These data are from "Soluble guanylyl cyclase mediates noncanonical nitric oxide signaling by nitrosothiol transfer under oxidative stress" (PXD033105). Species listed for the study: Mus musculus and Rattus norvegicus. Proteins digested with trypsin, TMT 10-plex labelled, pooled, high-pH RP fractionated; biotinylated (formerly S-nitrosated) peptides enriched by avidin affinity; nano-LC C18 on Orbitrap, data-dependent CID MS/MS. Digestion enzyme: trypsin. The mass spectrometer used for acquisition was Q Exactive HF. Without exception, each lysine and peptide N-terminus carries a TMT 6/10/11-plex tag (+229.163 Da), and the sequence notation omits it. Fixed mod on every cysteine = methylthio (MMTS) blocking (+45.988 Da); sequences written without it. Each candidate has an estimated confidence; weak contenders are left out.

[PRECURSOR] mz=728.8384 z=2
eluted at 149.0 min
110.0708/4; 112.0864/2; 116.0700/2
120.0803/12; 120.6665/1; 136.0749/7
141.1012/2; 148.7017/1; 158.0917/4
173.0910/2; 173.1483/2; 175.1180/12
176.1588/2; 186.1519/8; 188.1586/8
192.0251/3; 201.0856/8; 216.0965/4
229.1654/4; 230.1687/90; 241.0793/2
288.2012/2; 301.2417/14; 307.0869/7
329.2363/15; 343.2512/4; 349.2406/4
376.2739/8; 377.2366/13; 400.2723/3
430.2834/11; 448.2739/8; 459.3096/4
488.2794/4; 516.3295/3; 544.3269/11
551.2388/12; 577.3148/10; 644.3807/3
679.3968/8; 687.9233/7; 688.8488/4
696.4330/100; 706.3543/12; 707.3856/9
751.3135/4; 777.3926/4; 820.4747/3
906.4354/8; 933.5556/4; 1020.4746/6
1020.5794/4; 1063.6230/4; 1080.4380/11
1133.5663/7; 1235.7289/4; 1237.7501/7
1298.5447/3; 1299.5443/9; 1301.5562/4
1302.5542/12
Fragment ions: 112.0864 = imm. R-17, 120.0803 = imm. F, 158.0917 = y1-17, 175.1180 = y1, 230.1687 = tag ion, 307.0869 = y2-17, 349.2406 = a1, 377.2366 = b1, 448.2739 = b2, 551.2388 = y5, 577.3148 = b3, 706.3543 = b4, 751.3135 = y7, 777.3926 = b5, 906.4354 = b6, 1020.4746 = b8, 1080.4380 = y10, 1133.5663 = b9
Best match: FAEEAEGGLCR
Certainty: 0.99
Chemical formula: C58[13C]4H98N15[15N]O20S2
Calculated mass: 1455.6689 Da
Mass error: -4.6 ppm
Intensity explained: 41%
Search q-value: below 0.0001